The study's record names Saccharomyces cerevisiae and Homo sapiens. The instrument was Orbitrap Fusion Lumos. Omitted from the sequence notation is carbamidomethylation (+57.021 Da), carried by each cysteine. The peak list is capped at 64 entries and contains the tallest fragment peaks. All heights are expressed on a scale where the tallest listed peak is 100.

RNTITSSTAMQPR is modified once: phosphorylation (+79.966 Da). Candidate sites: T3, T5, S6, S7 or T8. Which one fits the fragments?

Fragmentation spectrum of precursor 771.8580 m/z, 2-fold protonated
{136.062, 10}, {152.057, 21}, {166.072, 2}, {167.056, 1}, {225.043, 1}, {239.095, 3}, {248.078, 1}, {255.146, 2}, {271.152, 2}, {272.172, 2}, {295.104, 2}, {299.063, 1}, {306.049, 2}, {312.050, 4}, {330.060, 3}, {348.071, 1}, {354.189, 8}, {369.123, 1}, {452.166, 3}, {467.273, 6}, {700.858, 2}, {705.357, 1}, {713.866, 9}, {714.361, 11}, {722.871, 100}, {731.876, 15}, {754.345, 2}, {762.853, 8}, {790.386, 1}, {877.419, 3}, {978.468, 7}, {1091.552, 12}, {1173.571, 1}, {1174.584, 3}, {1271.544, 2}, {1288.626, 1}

The modification sits at T3, so the peptide is RNT(ph)ITSSTAMQPR. b3+ at 452.166, y9+ at 978.468 and y10+ at 1091.552 will fit T3 but will not fit T5. T3 accounts for y8+ at 877.419, y9+ at 978.468 and y10+ at 1091.552, which S6 cannot do. It is T3, and not S7, that fits y8+ at 877.419, y9+ at 978.468 and y10+ at 1091.552.

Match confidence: 99%
Peak annotations:
722.871,precursor-H3PO4++
1091.552,y10+
354.189,b3-H3PO4+
762.853,precursor-H2O++
978.468,y9+
467.273,b4-H3PO4+
877.419,y8+
452.166,b3+
1174.584,y11-H3PO4+
271.152,b2+
295.104,internal T(ph)I
255.146,y2-NH3+
272.172,y2+
1271.544,b11+
790.386,y7+
1173.571,b11-H3PO4+
1288.626,y12-H3PO4+